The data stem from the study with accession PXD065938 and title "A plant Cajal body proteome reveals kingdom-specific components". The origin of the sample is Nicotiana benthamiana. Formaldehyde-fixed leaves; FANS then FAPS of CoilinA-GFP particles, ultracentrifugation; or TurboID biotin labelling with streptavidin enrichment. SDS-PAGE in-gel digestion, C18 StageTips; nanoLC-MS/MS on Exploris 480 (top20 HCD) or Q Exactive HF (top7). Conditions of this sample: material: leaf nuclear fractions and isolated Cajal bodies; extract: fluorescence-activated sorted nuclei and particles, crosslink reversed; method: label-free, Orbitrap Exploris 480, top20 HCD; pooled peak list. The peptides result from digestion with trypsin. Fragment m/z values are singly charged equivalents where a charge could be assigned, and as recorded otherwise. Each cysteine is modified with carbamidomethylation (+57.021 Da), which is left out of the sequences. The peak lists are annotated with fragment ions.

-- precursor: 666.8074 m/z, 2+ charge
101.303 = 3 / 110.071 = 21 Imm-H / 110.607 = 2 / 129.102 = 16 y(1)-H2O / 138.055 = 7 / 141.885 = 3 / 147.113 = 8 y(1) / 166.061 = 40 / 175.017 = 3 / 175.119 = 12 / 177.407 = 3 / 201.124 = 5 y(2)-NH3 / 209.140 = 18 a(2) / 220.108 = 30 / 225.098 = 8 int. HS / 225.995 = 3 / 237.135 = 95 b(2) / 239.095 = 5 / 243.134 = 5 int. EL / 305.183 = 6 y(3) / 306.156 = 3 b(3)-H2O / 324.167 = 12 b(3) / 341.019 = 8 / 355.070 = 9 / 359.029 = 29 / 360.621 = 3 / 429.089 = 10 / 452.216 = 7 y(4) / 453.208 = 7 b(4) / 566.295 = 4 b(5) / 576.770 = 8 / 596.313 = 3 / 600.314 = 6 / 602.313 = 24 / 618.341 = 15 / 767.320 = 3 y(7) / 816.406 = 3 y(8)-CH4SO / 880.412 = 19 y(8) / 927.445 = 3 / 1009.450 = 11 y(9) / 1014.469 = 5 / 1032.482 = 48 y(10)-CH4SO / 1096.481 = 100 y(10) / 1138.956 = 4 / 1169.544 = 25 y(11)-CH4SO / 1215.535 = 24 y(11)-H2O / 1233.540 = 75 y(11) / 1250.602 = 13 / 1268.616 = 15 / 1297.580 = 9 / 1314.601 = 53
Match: VHSELEADM[Oxidation]SAK [0.99]
Modifications: oxidation on M9
Calculated mass: 1331.6027 Da
Mass error: -1.9 ppm
Matched intensity: 62%
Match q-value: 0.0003
Measured neutral mass: 1331.600 Da
Residues whose order the peaks leave open: E6-D8, S10-A11